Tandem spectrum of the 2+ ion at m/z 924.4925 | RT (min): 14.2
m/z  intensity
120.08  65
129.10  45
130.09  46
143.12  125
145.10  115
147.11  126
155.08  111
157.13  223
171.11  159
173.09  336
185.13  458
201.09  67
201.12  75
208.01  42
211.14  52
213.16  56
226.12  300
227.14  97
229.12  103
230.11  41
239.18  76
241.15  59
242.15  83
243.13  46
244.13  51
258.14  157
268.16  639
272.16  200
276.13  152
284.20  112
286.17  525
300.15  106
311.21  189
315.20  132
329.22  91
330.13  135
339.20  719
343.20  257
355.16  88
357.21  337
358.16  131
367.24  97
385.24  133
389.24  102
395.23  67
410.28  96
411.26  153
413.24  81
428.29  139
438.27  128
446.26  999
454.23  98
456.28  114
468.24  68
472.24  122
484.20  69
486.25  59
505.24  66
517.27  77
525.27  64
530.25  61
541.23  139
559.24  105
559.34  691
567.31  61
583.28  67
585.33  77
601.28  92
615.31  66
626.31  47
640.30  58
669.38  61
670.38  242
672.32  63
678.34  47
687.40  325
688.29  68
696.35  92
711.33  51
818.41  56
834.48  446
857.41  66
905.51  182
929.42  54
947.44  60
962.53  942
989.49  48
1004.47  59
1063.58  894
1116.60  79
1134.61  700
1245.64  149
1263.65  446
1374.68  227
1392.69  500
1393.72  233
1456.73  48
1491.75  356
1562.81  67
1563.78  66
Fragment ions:
147.11	y1
389.24	y3
446.26	y4
559.34	y5
687.40	y6
834.48	y7
905.51	y8
962.53	y9
1063.58	y10
1134.61	y11
1263.65	y12
1392.69	y13
1491.75	y14
1562.81	y15
185.13	b2
286.17	b3
357.21	b4
456.28	b5
585.33	b6
129.10	y1-H2O
130.09	y1-NH3
258.14	y2-H2O
670.38	y6-NH3
1116.60	y11-H2O
1245.64	y12-H2O
1374.68	y13-H2O
268.16	b3-H2O
339.20	b4-H2O
438.27	b5-H2O
567.31	b6-H2O
696.35	b7-H2O
157.13	a2
329.22	a4
428.29	a5
143.12	AV-CO internal
145.10	AT-CO internal
155.08	AT-H2O internal
171.11	AV internal
173.09	AT internal
201.09	EA internal
201.12	VE-CO internal
226.12	ATA-H2O internal
229.12	VE internal
230.11	ATG internal
242.15	QL internal
243.13	LE internal
244.13	ATA internal
272.16	TAV internal
276.13	FQ internal
284.20	LGL internal
300.15	AVE internal
330.13	EEA internal
343.20	ATAV internal
358.16	VEE internal
413.24	LGLE internal
120.08	imm F
Suggested sequence: LATAVEEATGAFQLGLEK (prob. 99%)
Molecular formula: C82H134N20O28
Theoretical neutral mass: 1846.9676 Da
Precursor mass error: +1.5 ppm
Intensity explained: 80%
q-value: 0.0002
Residues the ladder does not order: L1-A2, L16-E17

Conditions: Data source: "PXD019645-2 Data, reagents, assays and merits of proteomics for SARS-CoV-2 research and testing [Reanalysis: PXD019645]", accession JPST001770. Cleavage enzyme: trypsin. The peptides were measured on Orbitrap Fusion Lumos.